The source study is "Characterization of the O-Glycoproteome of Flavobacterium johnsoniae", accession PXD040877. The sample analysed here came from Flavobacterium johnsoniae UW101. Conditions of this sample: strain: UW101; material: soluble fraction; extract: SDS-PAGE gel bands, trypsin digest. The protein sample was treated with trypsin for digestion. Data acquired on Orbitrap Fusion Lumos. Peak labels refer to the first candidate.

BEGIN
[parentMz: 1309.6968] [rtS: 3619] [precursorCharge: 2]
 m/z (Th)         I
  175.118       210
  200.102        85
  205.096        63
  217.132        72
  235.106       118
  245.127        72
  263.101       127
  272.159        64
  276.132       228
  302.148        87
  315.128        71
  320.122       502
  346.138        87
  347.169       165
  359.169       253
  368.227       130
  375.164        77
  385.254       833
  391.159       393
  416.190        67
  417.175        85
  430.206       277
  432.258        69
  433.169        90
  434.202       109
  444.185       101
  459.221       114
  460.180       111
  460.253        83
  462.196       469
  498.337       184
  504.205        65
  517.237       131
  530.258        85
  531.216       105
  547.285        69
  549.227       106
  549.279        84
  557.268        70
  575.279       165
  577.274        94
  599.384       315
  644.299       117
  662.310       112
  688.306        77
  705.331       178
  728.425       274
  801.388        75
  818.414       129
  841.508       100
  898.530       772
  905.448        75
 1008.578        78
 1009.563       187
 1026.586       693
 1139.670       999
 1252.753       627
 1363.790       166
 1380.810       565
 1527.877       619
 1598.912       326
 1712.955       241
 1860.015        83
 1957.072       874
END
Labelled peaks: y1 +R 175.118; y3 +PI 385.254; y4 +L 498.337; y5 +T 599.384; y6 +E 728.425; y7 +L 841.508; y8 +G 898.530; y9 +Q 1026.586; y10 +I 1139.670; y11 +I 1252.753; y12 +Q 1380.810; y13 +F 1527.877; y14 +A 1598.912; y15 +N 1712.955; y16 +F 1860.015; y17 +P 1957.072; b2 +DF 263.101; b3 +G 320.122; b4 +A 391.159; b5 +A 462.196; b6 +L 575.279; b7 +S 662.310; y3-NH3 368.227; y9-H2O 1008.578; y9-NH3 1009.563; y12-NH3 1363.790; b5-H2O 444.185; b6-H2O 557.268; b7-H2O 644.299; a2 235.106; a5 434.202; a6 547.285; int. GAA 200.102; int. FG 205.096; int. PF-CO 217.132; int. PF 245.127; int. ALS 272.159; int. FQ 276.132; int. AFQ 347.169; int. PFN 359.169; int. PFNA 430.206; int. AFQI 460.253; int. PFNAF 577.274; int. PFNAFQ 705.331
Ranked matches:
1. DFGAALSPFNAFQIIQGLETLPIR | confident, 99%
Modifications: none; Molecular formula: C122H188N30O34; Precursor error: -4.3 ppm; Bonds covered: 21 of 23; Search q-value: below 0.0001; Source protein: O-acetylhomoserine/O-acetylserine sulfhydrylase (Fjoh_1491, A5FJU3); Protein positions: 268-291; Protein's organism: Flavobacterium johnsoniae; Observed mass: 2617.379 Da